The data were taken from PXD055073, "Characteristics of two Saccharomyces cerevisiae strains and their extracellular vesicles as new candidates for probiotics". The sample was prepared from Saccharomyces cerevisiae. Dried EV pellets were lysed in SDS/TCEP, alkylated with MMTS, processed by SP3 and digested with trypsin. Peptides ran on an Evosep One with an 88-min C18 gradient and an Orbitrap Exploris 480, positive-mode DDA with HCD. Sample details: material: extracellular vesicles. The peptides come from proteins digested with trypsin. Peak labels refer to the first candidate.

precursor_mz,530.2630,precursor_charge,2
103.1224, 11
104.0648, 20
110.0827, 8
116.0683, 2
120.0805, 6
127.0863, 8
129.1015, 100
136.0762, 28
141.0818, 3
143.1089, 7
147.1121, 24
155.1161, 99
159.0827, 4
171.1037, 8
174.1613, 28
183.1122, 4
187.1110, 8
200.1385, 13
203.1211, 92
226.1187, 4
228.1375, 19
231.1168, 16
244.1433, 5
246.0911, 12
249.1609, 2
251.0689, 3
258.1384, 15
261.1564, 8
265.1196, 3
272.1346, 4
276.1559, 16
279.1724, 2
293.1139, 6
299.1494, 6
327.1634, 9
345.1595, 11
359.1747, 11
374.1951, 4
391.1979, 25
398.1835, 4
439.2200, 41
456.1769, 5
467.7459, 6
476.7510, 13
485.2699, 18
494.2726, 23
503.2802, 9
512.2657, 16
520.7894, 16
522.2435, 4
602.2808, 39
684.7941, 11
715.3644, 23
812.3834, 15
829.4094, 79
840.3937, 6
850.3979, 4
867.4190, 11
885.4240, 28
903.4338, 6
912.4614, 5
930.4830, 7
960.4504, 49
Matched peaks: y1+ = 147.1121 | y2+ = 276.1559 | y3+ = 439.2200 | y4+ = 602.2808 | y5+ = 715.3644 | y6+ = 829.4094 | y7+ = 960.4504 | b2+ = 231.1168 | b3+ = 345.1595 | y1-H2O+ = 129.1015 | y6-NH3+ = 812.3834 | a2+ = 203.1211 | internal MNL = 359.1747 | internal NLY = 391.1979 | internal YYE = 456.1769 | imm(Y) = 136.0762
Leading candidate: VMNLYYEK
ID confidence: confident, 99%
Modified residues: none | Calculated monoisotopic mass: 1058.5107 Da | Precursor error: +0.7 ppm | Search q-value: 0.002 | Protein: 1,3-beta-glucanosyltransferase GAS1 (GAS1, P22146) | Species: Saccharomyces cerevisiae | Neutral mass: 1058.511 Da | Termini: one end was not made by the enzyme | Order not shown by the fragments: none